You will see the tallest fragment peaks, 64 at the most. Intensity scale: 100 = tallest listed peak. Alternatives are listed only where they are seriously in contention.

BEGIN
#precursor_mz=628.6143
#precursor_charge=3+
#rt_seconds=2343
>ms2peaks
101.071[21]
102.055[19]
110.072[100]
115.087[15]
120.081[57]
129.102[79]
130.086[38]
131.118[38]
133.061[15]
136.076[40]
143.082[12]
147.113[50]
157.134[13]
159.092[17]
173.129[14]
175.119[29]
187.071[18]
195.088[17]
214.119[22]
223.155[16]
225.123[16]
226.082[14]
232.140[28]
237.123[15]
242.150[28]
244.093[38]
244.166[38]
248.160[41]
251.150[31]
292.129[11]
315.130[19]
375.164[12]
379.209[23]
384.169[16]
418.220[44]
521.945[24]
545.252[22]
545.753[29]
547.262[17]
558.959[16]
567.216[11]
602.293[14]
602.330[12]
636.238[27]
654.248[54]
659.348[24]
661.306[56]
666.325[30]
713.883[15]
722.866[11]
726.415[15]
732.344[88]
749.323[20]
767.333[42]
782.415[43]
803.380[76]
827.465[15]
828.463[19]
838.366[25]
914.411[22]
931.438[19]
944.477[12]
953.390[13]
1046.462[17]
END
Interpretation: GHGAEDSLADQAANEWGR (0.99)
PTMs: none
Molecular formula: C77H114N26O30
Calculated monoisotopic mass: 1882.8194 Da
Precursor error: +0.9 ppm
Matched intensity: 50%
Protein match: Serum amyloid A-1 protein (SAA1, P0DJI8)
Protein positions: 88-105
Termini: one end was not made by the enzyme
Fragment ions: 175.119 [y1 +R], 232.140 [y2 +G], 418.220 [y3 +W], 547.262 [y4 +E], 661.306 [y5 +N], 732.344 [y6 +A], 803.380 [y7 +A], 931.438 [y8 +Q], 1046.462 [y9 +D], 195.088 [b2 +GH], 567.216 [b6], 654.248 [b7 +S], 767.333 [b8 +L], 384.169 [b8^2+], 838.366 [b9 +A], 953.390 [b10 +D], 914.411 [y8-17], 636.238 [b7-18], 749.323 [b8-18], 375.164 [b8-18^2+], 115.087 [int. AA-28], 143.082 [int. AA], 187.071 [int. AD], 244.093 [int. DQ], 315.130 [int. ADQ], 101.071 [Imm-Q], 102.055 [Imm-E], 110.072 [Imm-H], 159.092 [Imm-W]

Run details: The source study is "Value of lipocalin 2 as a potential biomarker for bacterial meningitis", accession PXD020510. Species sampled: Homo sapiens. Sample details: material: cerebrospinal fluid. The enzyme used for digestion was trypsin. These spectra were measured on Q Exactive HF.